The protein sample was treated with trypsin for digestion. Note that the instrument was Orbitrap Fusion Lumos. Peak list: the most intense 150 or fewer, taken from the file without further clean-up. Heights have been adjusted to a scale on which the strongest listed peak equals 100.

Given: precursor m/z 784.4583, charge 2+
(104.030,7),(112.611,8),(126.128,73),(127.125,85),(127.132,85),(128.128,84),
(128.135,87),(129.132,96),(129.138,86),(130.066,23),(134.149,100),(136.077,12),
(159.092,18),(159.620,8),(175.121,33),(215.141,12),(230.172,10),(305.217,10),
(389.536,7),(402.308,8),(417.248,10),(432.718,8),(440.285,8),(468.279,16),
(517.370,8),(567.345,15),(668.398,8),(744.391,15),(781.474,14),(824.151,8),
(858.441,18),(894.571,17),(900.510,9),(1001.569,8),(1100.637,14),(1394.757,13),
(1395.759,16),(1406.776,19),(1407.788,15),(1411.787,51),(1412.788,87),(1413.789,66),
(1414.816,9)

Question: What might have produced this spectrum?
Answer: {"[TMTpro]-YVTLLQELER": "99%"}

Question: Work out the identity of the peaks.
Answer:
- y1, 175.121
- y3, 417.248
- y7, 900.510
- y8, 1001.569
- y9, 1100.637
- b1, 468.279
- b2, 567.345
- b3, 668.398
- b4, 781.474
- b5, 894.571
- a1, 440.285
- Imm-Y, 136.077
- intact tag, 305.217
- reporter, 126.128
- reporter, 127.125
- reporter, 127.132
- reporter, 128.128
- reporter, 128.135
- reporter, 129.132
- reporter, 129.138
- reporter, 134.149

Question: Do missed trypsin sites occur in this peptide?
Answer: No missed sites.

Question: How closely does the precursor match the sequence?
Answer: Since the calculated m/z is 784.4544, the error works out to +5.0 ppm.